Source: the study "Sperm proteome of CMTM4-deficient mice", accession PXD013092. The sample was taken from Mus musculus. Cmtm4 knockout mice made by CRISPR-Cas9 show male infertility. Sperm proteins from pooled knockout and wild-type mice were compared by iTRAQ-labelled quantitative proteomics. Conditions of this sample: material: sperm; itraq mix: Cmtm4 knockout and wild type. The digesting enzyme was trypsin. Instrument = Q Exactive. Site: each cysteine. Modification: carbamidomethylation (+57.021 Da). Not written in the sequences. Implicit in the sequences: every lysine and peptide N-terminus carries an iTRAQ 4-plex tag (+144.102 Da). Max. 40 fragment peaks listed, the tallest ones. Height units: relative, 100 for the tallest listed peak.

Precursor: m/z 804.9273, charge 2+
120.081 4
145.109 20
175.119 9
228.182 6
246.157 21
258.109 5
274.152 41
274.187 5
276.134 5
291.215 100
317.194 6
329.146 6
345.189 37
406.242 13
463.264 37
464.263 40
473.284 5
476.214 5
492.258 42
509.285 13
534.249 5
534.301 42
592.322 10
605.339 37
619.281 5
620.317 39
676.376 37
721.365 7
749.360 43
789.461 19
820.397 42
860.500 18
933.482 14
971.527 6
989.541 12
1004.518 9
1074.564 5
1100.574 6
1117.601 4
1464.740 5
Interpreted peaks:
  291.215 y1
  406.242 y2
  463.264 y3
  534.301 y4
  605.339 y5
  676.376 y6
  789.461 y7
  860.500 y8
  989.541 y9
  1117.601 y10
  274.152 b1
  345.189 b2
  492.258 b3
  620.317 b4
  749.360 b5
  820.397 b6
  933.482 b7
  1004.518 b8
  274.187 y1-NH3
  971.527 y9-H2O
  1100.574 y10-NH3
  246.157 a1
  317.194 a2
  464.263 a3
  592.322 a4
  721.365 a5
  258.109 int. QE
  276.134 int. FQ
  329.146 int. QEA
  476.214 int. AFQE
  120.081 imm(F)
  145.109 cleaved tag
Match: EAFQEALAAAGDK (prob. 0.99)
Mods: only the fixed ones; Theoretical neutral mass: 1607.8399 Da; Mass error: +0.1 ppm; Explained intensity: 93%; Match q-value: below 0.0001; Taxon: Mus musculus; Neutral mass: 1607.840 Da; Order taken from the database: none